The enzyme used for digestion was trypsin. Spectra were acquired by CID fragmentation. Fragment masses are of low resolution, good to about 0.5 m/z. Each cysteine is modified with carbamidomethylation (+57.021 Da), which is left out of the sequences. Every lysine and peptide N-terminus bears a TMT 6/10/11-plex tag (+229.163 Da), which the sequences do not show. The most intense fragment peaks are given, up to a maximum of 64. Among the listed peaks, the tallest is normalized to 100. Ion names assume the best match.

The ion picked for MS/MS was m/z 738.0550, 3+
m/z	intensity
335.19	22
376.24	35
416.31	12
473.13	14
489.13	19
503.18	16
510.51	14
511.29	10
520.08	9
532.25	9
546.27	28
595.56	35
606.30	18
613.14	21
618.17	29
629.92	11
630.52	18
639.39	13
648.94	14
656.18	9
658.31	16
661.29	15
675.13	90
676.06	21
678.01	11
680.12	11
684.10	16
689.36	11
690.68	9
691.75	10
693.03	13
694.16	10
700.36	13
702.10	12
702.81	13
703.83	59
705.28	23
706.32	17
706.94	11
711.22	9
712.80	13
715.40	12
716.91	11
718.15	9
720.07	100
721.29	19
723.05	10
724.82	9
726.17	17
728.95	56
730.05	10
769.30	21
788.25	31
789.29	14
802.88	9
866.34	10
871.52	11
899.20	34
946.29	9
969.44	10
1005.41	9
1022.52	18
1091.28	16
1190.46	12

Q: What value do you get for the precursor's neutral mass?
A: 2211.143 Da = 3 × (m/z − 1.00728).

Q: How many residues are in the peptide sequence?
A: 18 residues in total.

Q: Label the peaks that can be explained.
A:
y4	503.18
y5	618.17
y6	675.13
y7	788.25
y9	1022.52
y12 2+	661.29
b8	1091.28
b9	1190.46
b9 2+	595.56
b10 2+	639.39
b11 2+	712.80
b15 2+	899.20
b11-H2O 2+	703.83
b4-H2O or y6-NH3	658.31
b12 2+ or y14 2+	769.30
y6 iso1	676.06
y7 iso1	789.29

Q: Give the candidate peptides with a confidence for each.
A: FGEITNEAVSFLGDSLQR (0.99)

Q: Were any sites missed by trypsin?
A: No missed cleavages.

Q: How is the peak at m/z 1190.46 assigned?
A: m/z 1190.46 is identified as b9, representing the first 9 residues (FGEITNEAV), charge 1+.

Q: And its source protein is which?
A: Protein furry homolog-like (FRYL, O94915), residues 2721 to 2738.

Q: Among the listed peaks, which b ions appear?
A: b8, b9, b10, b11 and b15.